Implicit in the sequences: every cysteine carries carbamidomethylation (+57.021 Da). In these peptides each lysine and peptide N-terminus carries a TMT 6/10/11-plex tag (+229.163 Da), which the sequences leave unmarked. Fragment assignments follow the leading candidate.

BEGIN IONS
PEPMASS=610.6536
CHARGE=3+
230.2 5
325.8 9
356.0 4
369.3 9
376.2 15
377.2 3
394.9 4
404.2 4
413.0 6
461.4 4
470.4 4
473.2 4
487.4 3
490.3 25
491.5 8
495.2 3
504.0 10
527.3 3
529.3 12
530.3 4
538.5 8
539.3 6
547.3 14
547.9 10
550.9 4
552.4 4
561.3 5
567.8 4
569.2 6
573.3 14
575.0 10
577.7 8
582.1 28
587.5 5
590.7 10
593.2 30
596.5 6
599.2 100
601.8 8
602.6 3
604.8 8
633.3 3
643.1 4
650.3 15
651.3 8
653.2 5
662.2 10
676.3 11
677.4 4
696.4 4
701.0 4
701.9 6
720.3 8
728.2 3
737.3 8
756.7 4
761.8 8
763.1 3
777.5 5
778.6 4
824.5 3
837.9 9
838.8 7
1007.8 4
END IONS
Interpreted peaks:
ion	m/z
y1	376.2
y2	490.3
y3	650.3
y3++	325.8
y4	737.3
y4++	369.3
y5	824.5
y7++	527.3
y8++	577.7
y10++	701.0
b3	529.3
b4	676.3
b5	777.5
b7++	504.0
b8++	547.3
b9++	590.7
y2-NH3	473.2
y3-NH3	633.3
y4-NH3	720.3
y1 iso1	377.2
y2 iso1	491.5
b3 iso1	530.3
b4 iso1	677.4
Top hit: SIVFTNDSSCNK
Confidence: 0.99
Other candidates: none found
Precursor error: -0.3 ppm | Matched intensity: 34% | Bonds covered: 9 of 11 | Source protein: Transcriptional regulatory protein UME1 (UME1, Q03010) | Protein positions: 51-62 | Precursor neutral mass: 1828.939 Da

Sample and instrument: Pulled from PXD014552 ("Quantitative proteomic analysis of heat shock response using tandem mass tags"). This one is from Saccharomyces cerevisiae. Experimental condition: run type: fraction series; method: TMT 2-plex, multinotch SPS-MS3, Orbitrap Fusion; fraction: super-fraction 7. Expect fragment mass errors of up to 0.5 m/z.